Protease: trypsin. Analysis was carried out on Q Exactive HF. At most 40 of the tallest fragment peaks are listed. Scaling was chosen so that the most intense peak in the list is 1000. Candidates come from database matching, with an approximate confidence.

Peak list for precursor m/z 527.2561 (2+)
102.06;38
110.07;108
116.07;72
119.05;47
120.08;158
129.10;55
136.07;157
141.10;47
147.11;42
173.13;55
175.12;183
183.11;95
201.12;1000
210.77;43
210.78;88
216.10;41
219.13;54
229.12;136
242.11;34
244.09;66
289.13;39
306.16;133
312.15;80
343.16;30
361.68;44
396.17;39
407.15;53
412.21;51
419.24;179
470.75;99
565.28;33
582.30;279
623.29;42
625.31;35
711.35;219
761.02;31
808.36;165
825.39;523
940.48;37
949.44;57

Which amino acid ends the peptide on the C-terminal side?
The residue is arginine (R).

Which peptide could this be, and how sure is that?
DLNEYLMR [confident, 99%]

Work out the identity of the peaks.
* 102.06 = immonium E
* 136.07 = immonium Y
* 175.12 = y1
* 201.12 = a2
* 216.10 = int. NE-CO
* 229.12 = b2
* 244.09 = int. NE
* 289.13 = y2-NH3
* 306.16 = y2
* 343.16 = b3
* 407.15 = int. NEY
* 419.24 = y3
* 565.28 = y4-NH3
* 582.30 = y4
* 711.35 = y5
* 808.36 = y6-NH3
* 825.39 = y6

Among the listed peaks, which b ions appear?
b2 and b3.

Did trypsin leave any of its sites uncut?
No.

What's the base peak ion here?
At m/z 201.12 the ion is a2, which denotes the first 2 residues (DL), charge 1+, minus CO.

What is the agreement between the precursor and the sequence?
Error in ppm: +1.5 (calculated m/z 527.2553).